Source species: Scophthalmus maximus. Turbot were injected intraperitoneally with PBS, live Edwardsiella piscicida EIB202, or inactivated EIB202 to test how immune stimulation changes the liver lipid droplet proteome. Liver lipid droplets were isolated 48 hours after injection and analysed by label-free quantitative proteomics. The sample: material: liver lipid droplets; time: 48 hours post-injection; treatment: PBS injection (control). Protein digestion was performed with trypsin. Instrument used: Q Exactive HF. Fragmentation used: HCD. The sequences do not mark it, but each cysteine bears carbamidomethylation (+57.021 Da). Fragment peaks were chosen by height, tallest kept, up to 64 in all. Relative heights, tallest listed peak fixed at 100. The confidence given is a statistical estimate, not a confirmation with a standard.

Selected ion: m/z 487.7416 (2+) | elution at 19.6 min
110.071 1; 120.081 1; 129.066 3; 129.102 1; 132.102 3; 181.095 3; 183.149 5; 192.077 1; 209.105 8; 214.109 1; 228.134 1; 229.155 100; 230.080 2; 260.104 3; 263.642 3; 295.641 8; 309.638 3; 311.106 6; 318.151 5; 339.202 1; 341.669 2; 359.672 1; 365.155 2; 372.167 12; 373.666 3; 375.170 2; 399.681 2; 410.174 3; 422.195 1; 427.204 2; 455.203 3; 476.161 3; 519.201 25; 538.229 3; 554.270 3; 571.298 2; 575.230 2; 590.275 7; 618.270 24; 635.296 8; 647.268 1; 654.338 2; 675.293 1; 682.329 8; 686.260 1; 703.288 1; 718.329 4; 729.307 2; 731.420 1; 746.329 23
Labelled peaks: 132.10: y1, 229.16: y2, 209.11: b2, 372.17: b3, 519.20: b4, 260.10: b4++, 618.27: b5, 309.64: b5++, 746.33: b6, 373.67: b6++, 422.20: b7++, 339.20: y3-H2O, 455.20: b4-CH4SO, 554.27: b5-CH4SO, 682.33: b6-CH4SO, 729.31: b6-NH3, 365.16: b6-NH3++, 590.28: a5, 718.33: a6, 228.13: VQ internal, 311.11: YM(ox) internal, 375.17: M(ox)VQ internal, 410.17: YM(ox)V internal, 538.23: YM(ox)VQ internal, 110.07: immonium H
Top candidate: AHYM(ox)VQPL
Confidence: 99%
Other possibilities: none close
Modifications: oxidation on M4; Formula: C44H67N11O12S; Calculated mass: 973.4691 Da; Matched intensity: 79%; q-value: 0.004; Termini: one end was not made by the enzyme; Order not fixed by the main ion series: A1-H2